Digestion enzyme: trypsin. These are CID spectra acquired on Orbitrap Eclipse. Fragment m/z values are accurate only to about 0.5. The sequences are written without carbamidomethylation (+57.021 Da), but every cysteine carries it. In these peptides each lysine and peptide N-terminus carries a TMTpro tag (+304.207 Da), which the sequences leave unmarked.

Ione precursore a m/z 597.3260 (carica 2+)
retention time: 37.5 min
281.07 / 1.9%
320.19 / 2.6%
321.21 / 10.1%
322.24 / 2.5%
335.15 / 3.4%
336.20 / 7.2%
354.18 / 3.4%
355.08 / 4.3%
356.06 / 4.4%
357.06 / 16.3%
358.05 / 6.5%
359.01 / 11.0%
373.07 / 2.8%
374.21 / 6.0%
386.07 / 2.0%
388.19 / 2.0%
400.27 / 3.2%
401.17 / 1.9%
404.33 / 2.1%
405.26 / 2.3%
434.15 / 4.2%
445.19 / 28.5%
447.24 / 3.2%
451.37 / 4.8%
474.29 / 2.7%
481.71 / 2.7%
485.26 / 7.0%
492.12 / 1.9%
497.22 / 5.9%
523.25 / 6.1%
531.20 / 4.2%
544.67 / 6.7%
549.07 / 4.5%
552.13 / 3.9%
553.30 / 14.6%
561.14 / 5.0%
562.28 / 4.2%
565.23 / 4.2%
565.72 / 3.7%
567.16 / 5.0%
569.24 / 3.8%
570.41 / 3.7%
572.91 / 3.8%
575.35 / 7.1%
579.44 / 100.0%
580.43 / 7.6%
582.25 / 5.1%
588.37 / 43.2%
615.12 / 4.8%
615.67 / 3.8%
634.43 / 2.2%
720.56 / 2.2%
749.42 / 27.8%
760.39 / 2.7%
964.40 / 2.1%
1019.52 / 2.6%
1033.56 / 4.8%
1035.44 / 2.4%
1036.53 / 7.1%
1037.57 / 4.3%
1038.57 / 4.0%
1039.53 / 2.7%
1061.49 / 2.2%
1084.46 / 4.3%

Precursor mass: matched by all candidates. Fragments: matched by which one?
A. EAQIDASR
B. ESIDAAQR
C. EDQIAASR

B.

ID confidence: good
Peak assignments: 374.21 -> y3 +AQR, 445.19 -> y4 +A, 760.39 -> y7 +SID, 434.15 -> b1 +E, 634.43 -> b3 +SI, 749.42 -> b4 +D, 1019.52 -> b7 +AAQ, 357.06 -> y3-NH3, 588.37 -> prec-H2O++